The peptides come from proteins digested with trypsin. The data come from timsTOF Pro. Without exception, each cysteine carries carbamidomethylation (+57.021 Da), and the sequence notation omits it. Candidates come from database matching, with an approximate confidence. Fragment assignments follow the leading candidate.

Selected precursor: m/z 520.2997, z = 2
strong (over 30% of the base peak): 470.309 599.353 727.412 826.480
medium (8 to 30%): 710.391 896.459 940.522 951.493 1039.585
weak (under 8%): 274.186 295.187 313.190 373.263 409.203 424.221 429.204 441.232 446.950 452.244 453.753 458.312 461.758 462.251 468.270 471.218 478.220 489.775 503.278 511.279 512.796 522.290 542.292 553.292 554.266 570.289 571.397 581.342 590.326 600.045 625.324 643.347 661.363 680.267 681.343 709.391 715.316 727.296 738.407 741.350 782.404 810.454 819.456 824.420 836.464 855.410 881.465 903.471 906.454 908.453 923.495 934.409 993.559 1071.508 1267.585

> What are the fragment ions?
274.186 (y2 +VR), 470.309 (y4 +PV), 599.353 (y5 +E), 727.412 (y6 +Q), 826.480 (y7 +V), 940.522 (y8 +N), 313.190 (b3 +VNV), 570.289 (b5 +QE), 581.342 (y5-H2O), 710.391 (y6-NH3), 923.495 (y8-NH3), 461.758 (y8-H2O^2), 462.251 (y8-NH3^2), 424.221 (b4-NH3), 542.292 (a5), 1039.585 (precursor), 471.218 (int NVQE)

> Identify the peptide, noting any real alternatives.
1. VNVQEPVVR [high]

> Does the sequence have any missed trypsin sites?
Zero missed sites.

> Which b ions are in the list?
b3 and b5.

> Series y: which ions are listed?
y2, y4, y5, y6, y7 and y8.